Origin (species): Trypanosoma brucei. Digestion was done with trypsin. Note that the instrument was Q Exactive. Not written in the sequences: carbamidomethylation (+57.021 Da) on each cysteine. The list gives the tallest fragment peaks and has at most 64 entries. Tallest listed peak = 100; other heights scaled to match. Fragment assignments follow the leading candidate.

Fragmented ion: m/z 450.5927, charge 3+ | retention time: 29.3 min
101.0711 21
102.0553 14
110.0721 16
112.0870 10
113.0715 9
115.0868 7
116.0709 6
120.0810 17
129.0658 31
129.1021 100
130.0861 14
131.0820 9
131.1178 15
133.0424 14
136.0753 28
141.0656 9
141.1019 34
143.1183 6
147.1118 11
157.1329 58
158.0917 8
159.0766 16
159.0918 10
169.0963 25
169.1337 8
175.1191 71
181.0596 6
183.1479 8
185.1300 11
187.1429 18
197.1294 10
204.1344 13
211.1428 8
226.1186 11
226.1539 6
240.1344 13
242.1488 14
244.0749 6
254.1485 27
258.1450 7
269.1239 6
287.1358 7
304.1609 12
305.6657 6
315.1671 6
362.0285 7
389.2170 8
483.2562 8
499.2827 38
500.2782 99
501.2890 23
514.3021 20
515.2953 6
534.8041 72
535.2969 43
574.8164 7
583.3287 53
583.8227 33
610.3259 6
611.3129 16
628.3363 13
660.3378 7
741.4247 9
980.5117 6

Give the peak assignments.
101.07 [imm(Q)], 102.06 [imm(E)], 112.09 [imm(R-17)], 157.13 [a2], 158.09 [y1-17], 175.12 [y1], 185.13 [b2], 240.13 [int(PAA)], 287.14 [y2-17], 304.16 [y2], 499.28 [y8^2], 514.30 [y4], 515.30 [b10-17^2], 534.80 [y9^2], 535.30 [b6-17], 574.82 [y10-17^2], 583.33 [y10^2]

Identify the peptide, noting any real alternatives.
ALPAAQQRPIER
How sure: high, 99%

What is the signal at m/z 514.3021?
m/z 514.3021, ion y4, the last 4 residues (PIER), charge 1+.

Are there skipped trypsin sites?
Zero missed sites.

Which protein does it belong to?
Retrotransposon hot spot (RHS) protein, putative (3B10.190, Q584M7), residues 660 to 671 (not unique: other genes encoding it, 1).

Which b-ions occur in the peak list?
b2.